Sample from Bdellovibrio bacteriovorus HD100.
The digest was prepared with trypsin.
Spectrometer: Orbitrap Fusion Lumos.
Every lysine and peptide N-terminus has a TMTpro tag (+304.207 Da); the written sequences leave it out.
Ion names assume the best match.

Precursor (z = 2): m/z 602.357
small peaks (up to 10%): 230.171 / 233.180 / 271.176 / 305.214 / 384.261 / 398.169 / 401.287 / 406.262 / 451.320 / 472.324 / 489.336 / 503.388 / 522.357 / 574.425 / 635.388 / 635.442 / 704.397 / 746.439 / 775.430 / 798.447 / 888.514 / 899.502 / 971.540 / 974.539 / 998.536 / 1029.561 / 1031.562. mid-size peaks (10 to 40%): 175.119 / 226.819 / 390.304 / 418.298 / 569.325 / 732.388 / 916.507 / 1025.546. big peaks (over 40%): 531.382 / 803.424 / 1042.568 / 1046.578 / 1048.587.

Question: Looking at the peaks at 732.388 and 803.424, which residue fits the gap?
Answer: Spacing 71.036 -> alanine (A), residue mass 71.037.

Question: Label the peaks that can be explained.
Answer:
  175.119 y1 +R
  401.287 y3 +LL
  472.324 y4 +A
  635.388 y5 +Y
  798.447 y6 +Y
  406.262 b1 +T
  569.325 b2 +Y
  732.388 b3 +Y
  803.424 b4 +A
  916.507 b5 +L
  271.176 y2-NH3
  384.261 y3-NH3
  704.397 a3
  775.430 a4
  888.514 a5
  398.169 internal YYA
  305.214 whole tag

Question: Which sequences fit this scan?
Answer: TYYALLR
Match confidence: near certain, 99%

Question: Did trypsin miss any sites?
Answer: Missed sites: 0.

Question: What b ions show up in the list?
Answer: b1, b2, b3, b4 and b5.

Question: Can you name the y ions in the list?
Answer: y1, y3, y4, y5 and y6.